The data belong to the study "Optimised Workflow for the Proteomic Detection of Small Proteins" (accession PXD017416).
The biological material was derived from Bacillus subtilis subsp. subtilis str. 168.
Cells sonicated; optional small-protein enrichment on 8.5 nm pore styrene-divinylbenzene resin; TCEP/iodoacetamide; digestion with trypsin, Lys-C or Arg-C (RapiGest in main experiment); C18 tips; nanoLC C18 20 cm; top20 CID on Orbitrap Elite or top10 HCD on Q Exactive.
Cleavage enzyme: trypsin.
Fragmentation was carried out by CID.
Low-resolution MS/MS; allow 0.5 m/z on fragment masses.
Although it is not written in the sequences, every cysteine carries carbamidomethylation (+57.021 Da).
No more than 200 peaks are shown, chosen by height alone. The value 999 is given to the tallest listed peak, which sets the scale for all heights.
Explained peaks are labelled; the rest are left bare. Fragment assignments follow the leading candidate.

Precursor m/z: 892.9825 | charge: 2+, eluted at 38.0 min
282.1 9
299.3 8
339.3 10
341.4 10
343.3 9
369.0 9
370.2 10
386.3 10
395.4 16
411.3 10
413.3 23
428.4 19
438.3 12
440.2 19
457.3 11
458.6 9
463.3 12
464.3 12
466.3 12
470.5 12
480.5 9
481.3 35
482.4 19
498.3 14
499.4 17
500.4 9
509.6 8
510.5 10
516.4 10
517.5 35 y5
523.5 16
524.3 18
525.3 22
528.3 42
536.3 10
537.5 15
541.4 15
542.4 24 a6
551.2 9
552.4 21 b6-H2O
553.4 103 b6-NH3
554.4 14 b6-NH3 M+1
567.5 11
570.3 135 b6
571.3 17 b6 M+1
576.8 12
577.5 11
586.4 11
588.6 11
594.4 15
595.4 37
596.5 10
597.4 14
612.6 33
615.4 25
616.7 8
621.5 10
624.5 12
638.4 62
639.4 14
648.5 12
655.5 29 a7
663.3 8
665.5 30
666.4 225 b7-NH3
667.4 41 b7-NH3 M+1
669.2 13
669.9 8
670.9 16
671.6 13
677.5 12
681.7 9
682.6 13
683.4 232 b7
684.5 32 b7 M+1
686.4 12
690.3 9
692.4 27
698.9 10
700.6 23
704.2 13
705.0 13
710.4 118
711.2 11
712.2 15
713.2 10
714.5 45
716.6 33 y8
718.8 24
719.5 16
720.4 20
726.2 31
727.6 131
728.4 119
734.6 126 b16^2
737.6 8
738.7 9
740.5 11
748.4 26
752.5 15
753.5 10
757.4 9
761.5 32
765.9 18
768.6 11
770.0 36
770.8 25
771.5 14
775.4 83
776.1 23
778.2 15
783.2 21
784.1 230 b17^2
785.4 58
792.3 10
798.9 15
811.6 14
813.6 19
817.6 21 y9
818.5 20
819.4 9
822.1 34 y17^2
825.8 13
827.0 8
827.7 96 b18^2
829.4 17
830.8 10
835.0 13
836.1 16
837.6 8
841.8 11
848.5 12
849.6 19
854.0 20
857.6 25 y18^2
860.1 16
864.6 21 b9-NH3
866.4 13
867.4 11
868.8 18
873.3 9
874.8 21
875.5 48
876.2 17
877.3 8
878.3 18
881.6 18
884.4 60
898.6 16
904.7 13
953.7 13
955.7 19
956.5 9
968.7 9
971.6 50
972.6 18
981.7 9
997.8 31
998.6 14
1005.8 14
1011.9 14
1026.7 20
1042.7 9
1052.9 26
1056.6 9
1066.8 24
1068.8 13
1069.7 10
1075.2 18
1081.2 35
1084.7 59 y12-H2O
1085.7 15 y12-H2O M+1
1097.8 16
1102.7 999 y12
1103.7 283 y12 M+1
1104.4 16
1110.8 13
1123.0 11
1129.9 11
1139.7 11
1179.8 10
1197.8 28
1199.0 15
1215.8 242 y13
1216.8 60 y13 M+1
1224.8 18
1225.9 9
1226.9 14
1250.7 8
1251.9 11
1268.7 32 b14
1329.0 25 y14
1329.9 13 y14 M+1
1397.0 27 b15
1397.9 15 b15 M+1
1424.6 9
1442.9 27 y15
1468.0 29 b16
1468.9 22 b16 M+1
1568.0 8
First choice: AAAENIIPTSTGAAKAVSL
Conf.: very high
Modifications: none
Elemental formula: C77H133N21O27
Calculated mass: 1783.9680 Da
Error: -9.8 ppm
Matched intensity: 52%
Cleavages seen: 13 of 18
Source protein: Glyceraldehyde-3-phosphate dehydrogenase 1 (gapA, P09124)
Protein's organism: Bacillus subtilis